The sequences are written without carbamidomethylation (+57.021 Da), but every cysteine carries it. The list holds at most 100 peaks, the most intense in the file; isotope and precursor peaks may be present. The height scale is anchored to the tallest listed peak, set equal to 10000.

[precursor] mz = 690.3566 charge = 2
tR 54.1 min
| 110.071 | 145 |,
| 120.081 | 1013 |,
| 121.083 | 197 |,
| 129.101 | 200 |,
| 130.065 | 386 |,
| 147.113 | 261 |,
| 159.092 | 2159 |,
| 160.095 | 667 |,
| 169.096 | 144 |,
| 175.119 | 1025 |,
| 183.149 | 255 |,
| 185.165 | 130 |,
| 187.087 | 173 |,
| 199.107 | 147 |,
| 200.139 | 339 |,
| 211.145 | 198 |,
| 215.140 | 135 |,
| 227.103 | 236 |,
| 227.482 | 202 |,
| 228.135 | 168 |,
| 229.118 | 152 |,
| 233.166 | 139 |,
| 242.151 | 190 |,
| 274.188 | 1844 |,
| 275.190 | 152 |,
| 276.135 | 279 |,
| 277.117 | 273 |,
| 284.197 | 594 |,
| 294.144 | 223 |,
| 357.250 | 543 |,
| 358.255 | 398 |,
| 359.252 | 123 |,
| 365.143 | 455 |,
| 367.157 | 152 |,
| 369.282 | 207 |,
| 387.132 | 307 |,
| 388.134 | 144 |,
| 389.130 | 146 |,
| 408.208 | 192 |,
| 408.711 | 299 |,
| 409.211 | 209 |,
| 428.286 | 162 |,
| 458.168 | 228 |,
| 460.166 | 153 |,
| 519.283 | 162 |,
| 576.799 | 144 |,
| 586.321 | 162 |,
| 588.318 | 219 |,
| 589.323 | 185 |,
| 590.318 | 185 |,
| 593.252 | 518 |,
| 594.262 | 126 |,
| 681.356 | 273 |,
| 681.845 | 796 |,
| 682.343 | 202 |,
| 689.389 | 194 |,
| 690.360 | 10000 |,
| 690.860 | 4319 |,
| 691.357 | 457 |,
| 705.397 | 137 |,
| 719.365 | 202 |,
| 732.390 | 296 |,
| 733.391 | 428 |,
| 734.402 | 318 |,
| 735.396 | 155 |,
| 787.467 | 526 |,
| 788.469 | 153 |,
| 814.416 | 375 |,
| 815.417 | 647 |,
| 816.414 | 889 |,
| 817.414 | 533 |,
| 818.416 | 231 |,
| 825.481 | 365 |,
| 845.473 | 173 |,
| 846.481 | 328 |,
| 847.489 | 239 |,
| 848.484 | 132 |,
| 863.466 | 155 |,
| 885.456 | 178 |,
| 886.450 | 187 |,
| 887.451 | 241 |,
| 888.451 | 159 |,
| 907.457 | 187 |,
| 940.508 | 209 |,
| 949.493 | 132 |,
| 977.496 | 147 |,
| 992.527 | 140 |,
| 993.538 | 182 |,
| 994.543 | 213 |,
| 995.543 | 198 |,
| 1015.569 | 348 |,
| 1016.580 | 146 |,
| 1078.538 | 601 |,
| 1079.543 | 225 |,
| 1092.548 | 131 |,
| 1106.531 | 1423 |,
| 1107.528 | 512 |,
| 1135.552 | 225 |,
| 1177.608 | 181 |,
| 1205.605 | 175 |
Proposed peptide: NLDLDSIIAEVR, carrying a sodium ion in place of a proton (+21.982 Da) at an undetermined site
Certainty: 90%
Annotation:
- 175.12: y1
- 274.19: y2
- 787.47: y7
- 1015.57: y9
- 576.80: y10++
- 228.14: b2
- 365.14: b3
- 593.25: b5
- 977.50: b9
- 1106.53: b10
- 1205.61: b11
- 885.46: y8-NH3
- 1135.55: y10-NH3
- 200.14: a2
- 949.49: a9
- 1078.54: a10
- 1177.61: a11
- 681.36: p-H2O++
- 681.85: p-NH3++
- 690.36: p++
- 275.19: y2 isotope
- 682.34: p-NH3++ isotope
- 690.86: p++ isotope
- 691.36: p++ 2nd isotope
- 788.47: y7 isotope
- 1016.58: y9 isotope
- 1079.54: a10 isotope
- 1107.53: b10 isotope

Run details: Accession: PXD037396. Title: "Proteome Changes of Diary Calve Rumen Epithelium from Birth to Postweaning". Sample from Bos taurus. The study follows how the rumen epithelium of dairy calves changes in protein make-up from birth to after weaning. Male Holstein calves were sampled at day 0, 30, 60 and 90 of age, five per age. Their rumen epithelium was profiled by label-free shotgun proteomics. Experimental condition: strain: Holstein; material: rumen epithelium. For digestion, trypsin was used. The mass spectrometer used was Q Exactive HF, with HCD as the fragmentation method.